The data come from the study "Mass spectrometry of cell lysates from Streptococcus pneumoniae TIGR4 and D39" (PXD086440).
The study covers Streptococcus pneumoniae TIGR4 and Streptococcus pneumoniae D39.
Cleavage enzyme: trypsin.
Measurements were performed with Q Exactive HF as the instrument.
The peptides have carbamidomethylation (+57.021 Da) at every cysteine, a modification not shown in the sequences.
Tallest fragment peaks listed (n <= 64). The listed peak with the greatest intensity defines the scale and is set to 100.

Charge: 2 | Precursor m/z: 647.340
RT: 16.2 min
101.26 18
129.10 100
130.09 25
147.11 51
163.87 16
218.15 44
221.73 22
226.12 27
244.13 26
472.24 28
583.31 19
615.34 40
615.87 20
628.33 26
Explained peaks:
- y1-H2O, 129.10
- y1, 147.11
- y2, 218.15
- precursor-CH4SO++, 615.34
- b4, 472.24
- b2-H2O, 226.12
- b2, 244.13
- y1-NH3, 130.09
- b5-NH3, 583.31
Leading candidate: KDIDKM(+15.99)TEVAK - very likely, 90%
Modified residues: oxidation on M6 | Molecular formula: C54H96N14O20S | Monoisotopic mass: 1292.6646 Da | Explained intensity: 78% | Bond coverage: 4 of 10 | Organism: Streptococcus pneumoniae | Measured neutral mass: 1292.665 Da